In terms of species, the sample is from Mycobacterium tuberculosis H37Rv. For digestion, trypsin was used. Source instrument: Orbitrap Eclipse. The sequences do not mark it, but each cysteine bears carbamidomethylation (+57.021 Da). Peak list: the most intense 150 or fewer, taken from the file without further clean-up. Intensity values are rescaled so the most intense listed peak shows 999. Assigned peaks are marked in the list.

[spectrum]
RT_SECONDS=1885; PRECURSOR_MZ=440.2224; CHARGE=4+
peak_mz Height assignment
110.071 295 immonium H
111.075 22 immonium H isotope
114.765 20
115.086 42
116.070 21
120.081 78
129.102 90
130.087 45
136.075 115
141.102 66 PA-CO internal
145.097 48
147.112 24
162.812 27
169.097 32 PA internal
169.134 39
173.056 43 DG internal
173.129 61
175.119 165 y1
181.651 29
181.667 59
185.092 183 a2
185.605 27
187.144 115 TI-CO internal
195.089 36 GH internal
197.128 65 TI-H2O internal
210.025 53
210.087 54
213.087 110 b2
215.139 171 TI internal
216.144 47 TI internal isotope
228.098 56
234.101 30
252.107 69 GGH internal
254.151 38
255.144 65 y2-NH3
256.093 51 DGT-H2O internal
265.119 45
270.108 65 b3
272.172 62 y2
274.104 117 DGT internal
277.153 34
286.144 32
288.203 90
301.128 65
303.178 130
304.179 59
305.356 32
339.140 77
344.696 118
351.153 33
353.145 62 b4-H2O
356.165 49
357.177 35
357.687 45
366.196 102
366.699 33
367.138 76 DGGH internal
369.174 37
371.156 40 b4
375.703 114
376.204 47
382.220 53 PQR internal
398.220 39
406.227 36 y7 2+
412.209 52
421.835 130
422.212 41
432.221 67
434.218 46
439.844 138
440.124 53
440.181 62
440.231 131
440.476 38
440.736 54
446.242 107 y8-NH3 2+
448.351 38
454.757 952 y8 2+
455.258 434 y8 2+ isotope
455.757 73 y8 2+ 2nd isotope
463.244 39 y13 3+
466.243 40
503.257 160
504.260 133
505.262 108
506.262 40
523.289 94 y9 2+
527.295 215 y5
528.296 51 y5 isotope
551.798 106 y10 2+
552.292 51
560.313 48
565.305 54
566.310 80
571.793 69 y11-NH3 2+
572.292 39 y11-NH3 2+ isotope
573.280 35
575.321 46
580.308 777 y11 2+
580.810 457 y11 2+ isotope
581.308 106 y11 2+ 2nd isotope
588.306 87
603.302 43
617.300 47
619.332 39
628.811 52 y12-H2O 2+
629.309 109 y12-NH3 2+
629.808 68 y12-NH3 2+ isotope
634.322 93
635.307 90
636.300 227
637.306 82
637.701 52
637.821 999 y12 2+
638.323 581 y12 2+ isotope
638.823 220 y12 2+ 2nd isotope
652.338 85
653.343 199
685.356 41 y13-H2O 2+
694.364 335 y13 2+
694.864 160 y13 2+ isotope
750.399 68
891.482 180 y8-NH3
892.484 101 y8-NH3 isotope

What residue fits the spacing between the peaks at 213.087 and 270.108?
It works out to 57.021, which fits glycine (G) (residue mass 57.021).

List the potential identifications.
PDGTIDGGHPQRPASPR - 99%

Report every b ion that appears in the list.
b2, b3 and b4.